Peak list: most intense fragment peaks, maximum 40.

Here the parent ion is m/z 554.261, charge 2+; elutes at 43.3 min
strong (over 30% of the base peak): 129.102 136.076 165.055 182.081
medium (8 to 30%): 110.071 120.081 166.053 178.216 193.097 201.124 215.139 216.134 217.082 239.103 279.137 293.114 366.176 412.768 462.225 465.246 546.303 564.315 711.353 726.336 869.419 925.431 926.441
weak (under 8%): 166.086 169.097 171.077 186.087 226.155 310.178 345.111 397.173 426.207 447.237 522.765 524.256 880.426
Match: EVHVVM[Oxidation]TGGY, probability 0.99
Calculated mass: 1106.5066 Da; Matched intensity: 52%; Backbone bonds with an ion: 6 of 9; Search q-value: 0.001; Source protein: Sodium/nucleoside cotransporter 1 (SLC28A1, O00337); Protein positions: 337-346; Protein's organism: Homo sapiens; Neutral mass: 1106.507 Da; Stretches of unproven order: E1-H3, T7-G8
Ions assigned:
mz,ion
182.081,y1+
136.076,immonium Y
239.103,y2+
465.246,b4+
366.176,b3+
711.353,b6+
201.124,a2+
564.315,b5+
926.441,b9+
110.071,immonium H
546.303,b5-H2O+
869.419,b8+
397.173,y4+
426.207,b8-H2O++
447.237,b4-H2O+

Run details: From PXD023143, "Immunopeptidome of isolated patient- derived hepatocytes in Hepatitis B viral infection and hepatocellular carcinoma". Material from Homo sapiens was analysed. The sample: extract: HLA-I bound peptides (immunoprecipitation). Prep note: protease digestion skipped. Acquired on Orbitrap Fusion Lumos with HCD.